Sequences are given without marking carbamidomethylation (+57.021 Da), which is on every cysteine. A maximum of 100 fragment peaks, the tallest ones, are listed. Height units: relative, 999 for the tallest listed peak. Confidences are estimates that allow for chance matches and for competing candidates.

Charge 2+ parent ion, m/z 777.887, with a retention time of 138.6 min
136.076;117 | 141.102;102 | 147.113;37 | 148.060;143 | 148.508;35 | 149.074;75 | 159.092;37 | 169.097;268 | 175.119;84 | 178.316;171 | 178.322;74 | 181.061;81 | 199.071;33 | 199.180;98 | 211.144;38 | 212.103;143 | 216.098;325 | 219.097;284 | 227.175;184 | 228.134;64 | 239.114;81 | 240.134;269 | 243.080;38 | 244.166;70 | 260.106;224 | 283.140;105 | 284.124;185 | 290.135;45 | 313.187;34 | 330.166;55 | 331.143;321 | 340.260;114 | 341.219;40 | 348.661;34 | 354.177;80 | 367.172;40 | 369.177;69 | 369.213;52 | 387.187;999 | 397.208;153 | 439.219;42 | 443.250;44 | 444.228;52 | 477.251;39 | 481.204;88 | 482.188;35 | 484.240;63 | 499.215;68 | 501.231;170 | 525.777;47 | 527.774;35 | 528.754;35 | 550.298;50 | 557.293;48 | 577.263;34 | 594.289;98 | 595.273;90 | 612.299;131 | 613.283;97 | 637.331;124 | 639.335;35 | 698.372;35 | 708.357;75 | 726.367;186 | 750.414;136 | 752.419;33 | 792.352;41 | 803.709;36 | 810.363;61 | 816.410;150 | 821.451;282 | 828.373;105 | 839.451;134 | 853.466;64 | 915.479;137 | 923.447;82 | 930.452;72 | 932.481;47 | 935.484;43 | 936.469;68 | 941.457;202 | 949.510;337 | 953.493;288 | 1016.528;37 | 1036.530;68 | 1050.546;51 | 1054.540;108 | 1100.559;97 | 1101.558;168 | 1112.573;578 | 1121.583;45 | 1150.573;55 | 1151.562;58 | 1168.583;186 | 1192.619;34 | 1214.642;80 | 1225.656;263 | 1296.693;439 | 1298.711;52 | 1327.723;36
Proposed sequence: SQPDALSELLNPAAE
Match probability: 0.90
Also possible: nothing close
Chemical formula: C66H107N17O26
Bond coverage: 10 of 14
Precursor neutral mass: 1553.759 Da
Residues whose order the peaks leave open: S1-Q2, P3-A5, S7-E8
Assignments: y1 = 148.060 | b2-NH3 = 199.071 | b2 = 216.098 | y2 = 219.097 | internal PAA = 240.134 | internal NPA = 283.140 | internal PDA = 284.124 | y3 = 290.135 | internal LSE = 330.166 | internal LLN = 341.219 | internal NPAA = 354.177 | y4-H2O = 369.177 | y4 = 387.187 | internal PDAL = 397.208 | internal LSEL = 443.250 | b5-H2O = 481.204 | b5-NH3 = 482.188 | internal PDALS = 484.240 | b5 = 499.215 | y5 = 501.231 | b6-H2O = 594.289 | b6-NH3 = 595.273 | b6 = 612.299 | internal PDALSE = 613.283 | b8-H2O = 810.363 | b8 = 828.373 | b9-H2O = 923.447 | b9 = 941.457 | b10-H2O = 1036.530 | b10 = 1054.540 | b11-H2O = 1150.573 | b11-NH3 = 1151.562 | b11 = 1168.583

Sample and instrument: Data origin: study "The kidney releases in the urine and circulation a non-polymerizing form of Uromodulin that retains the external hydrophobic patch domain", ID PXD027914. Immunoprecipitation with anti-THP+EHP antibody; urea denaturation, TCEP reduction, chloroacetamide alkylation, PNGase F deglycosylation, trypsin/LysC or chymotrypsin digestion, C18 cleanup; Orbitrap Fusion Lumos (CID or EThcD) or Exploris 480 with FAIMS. Experimental condition: organism: Homo sapiens; method: Orbitrap Fusion Lumos, trypsin digest, EThcD. Enzyme: trypsin. Fragment ions were generated by HCD.